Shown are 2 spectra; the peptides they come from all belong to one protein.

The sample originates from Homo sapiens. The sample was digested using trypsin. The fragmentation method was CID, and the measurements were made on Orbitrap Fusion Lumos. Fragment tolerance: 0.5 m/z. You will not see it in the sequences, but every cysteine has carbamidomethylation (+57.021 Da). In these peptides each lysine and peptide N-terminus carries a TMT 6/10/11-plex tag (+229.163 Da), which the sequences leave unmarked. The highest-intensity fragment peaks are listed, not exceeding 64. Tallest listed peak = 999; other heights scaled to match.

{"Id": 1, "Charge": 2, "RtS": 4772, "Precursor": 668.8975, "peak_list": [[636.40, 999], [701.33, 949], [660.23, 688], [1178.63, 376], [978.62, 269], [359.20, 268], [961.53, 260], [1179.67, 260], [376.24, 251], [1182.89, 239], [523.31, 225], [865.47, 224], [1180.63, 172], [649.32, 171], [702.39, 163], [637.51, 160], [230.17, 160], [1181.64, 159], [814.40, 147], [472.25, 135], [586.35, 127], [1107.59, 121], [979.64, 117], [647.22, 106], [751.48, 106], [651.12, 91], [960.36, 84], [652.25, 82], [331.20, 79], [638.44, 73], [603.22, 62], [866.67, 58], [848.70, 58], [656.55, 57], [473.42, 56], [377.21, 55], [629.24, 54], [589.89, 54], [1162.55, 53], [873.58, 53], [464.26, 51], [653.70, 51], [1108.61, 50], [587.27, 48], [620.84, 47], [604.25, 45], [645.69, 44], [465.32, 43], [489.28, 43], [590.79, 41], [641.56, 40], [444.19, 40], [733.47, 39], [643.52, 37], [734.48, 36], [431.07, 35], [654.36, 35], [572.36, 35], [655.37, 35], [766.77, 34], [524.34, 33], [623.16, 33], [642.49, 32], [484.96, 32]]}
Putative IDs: {"ELNDLFK": "confident"}
Ions assigned: 376.24 = y1 | 523.31 = y2 | 636.40 = y3 | 751.48 = y4 | 865.47 = y5 | 978.62 = y6 | 359.20 = b1 | 472.25 = b2 | 586.35 = b3 | 701.33 = b4 | 814.40 = b5 | 961.53 = b6 | 733.47 = y4-H2O | 331.20 = a1 | 444.19 = a2 | 660.23 = precursor-H2O++ | 377.21 = y1 isotope | 473.42 = b2 isotope | 524.34 = y2 isotope | 587.27 = b3 isotope | 637.51 = y3 isotope | 702.39 = b4 isotope | 979.64 = y6 isotope

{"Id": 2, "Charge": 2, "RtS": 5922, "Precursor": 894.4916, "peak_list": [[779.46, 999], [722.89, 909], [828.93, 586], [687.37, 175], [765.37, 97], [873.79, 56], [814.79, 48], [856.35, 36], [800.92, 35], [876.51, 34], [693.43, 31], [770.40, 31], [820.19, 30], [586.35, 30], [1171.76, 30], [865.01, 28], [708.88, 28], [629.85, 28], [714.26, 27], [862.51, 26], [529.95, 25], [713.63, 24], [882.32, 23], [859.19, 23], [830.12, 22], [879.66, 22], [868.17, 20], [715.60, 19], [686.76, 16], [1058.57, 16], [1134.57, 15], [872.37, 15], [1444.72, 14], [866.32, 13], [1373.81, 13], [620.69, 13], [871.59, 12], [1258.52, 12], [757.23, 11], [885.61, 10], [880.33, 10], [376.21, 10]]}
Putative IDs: {"VNHLYSDLSDALVI": "confident"}
Ions assigned: 693.43 = b4 | 856.35 = b5 | 1058.57 = b7 | 1171.76 = b8 | 586.35 = b8++ | 629.85 = b9++ | 687.37 = b10++ | 1444.72 = b11 | 722.89 = b11++ | 779.46 = b12++ | 828.93 = b13++

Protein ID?
Plastin-2 (LCP1, P13796).

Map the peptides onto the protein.
ELNDLFK (33-39), VNHLYSDLSDALVI (413-426).

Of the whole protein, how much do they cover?
Residues covered: 21; residues in the protein: 627; coverage: 3%.